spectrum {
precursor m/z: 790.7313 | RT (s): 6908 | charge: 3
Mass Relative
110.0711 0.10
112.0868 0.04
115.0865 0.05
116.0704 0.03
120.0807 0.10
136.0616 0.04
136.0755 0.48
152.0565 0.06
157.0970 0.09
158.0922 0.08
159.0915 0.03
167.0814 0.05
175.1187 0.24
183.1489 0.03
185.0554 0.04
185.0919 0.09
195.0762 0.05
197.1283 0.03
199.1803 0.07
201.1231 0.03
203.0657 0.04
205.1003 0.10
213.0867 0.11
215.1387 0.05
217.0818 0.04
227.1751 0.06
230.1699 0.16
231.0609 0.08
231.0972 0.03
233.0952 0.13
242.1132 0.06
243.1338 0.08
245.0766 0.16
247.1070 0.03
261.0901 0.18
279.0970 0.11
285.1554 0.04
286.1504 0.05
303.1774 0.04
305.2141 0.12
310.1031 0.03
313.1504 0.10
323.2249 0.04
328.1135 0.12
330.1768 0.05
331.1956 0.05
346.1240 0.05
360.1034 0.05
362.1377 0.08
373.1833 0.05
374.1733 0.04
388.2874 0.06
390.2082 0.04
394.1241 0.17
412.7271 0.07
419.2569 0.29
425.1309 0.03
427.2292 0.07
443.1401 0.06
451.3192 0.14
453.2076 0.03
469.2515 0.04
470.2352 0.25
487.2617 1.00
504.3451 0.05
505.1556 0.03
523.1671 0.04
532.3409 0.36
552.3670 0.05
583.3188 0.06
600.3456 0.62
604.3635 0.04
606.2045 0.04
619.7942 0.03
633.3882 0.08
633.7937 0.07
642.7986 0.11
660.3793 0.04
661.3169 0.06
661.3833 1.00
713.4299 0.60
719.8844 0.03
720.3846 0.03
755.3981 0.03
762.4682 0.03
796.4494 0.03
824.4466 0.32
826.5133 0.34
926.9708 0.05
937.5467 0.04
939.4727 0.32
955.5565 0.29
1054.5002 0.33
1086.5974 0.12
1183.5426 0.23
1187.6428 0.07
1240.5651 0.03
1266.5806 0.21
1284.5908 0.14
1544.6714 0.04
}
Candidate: (+304.21)-NLEYDDETMELILPSGAR
Estimated confidence: very strong
Competing matches: none found
Modified residues: a TMTpro tag on the N-terminus
Intensity explained: 83%
Bonds covered: 16 of 17
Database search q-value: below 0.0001
Protein: Cytoplasmic 60S subunit biogenesis factor ZNF622 (ZNF622, Q969S3)
Position in protein: 373-390
Taxon: Homo sapiens
Residues the ladder does not order: G16-A17
Fragment ions:
112.0868 imm. R-NH3
136.0755 imm. Y
157.0970 int(PS-CO)
158.0922 y1-NH3
167.0814 int(PS-H2O)
175.1187 y1
185.0919 int(PS)
199.1803 int(LI-CO)
203.0657 int(DD-CO)
205.1003 int(TM-CO)
213.0867 int(ET-H2O)
215.1387 int(LE-CO)
217.0818 int(DE-CO)
227.1751 int(LI)
231.0609 int(DD)
231.0972 int(ET)
233.0952 int(TM)
242.1132 int(PSG)
243.1338 int(LE)
245.0766 int(DE)
261.0901 int(ME)
279.0970 int(YD)
286.1504 y3-NH3
303.1774 y3
305.2141 whole tag
313.1504 int(PSGA)
328.1135 int(DET-H2O)
346.1240 int(DET)
360.1034 int(DDE)
362.1377 int(ETM)
373.1833 y4-NH3
374.1733 int(MEL)
390.2082 y4
394.1241 int(YDD)
419.2569 b1
469.2515 y5-H2O
470.2352 y5-NH3
487.2617 y5
504.3451 a2
523.1671 int(EYDD)
532.3409 b2
583.3188 y6-NH3
600.3456 y6
633.3882 a3
661.3833 b3
713.4299 y7
796.4494 a4
824.4466 b4
826.5133 y8
937.5467 y9-H2O
939.4727 b5
955.5565 y9
1054.5002 b6
1086.5974 y10
1183.5426 b7
1187.6428 y11
1266.5806 b8-H2O
1284.5908 b8
1544.6714 b10

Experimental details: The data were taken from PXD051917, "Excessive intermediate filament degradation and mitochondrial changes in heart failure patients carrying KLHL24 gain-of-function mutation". Source organism: Homo sapiens. Digest: trypsin. Fragmentation was carried out by HCD, with Orbitrap Exploris 480 as the instrument.